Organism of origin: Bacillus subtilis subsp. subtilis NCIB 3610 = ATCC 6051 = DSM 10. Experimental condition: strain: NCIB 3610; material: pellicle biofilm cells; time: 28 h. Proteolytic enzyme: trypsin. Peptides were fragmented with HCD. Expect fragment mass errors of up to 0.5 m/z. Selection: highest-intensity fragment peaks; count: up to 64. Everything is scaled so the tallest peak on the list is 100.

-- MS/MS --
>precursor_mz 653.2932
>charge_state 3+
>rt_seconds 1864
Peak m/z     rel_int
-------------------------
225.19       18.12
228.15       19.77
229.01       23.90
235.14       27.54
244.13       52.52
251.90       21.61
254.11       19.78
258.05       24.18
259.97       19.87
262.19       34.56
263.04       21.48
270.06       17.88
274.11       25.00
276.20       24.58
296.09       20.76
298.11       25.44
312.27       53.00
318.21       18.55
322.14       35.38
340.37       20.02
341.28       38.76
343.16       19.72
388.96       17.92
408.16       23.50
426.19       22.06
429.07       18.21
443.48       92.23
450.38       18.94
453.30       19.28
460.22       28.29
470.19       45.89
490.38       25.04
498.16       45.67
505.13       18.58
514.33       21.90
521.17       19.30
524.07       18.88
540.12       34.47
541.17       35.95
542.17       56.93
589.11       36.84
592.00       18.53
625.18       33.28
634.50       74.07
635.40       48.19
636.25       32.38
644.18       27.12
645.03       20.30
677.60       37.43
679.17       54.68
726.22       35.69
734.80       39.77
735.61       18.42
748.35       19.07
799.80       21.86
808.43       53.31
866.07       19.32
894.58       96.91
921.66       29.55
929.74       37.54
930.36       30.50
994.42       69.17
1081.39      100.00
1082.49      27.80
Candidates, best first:
- VAGDFNSWSGEEHVMHR - very high, 99%
Formula: C84H120N26O27S
Calculated monoisotopic mass: 1956.8537 Da
Precursor error: +2.1 ppm
Explained intensity: 43%
Species: Bacillus subtilis
Marked peaks:
228.15  b3
312.27  y2
340.37  y5++
343.16  b4
426.19  y3-NH3
490.38  b5 or y12+++
498.16  y8++
541.17  y9++
542.17  y4
634.50  y10++
677.60  y11++
679.17  y5
734.80  y12++
808.43  y6 or y13++
866.07  y14++
894.58  y15++
929.74  y16++
994.42  y8
1081.39  y9
1082.49  y9 M+1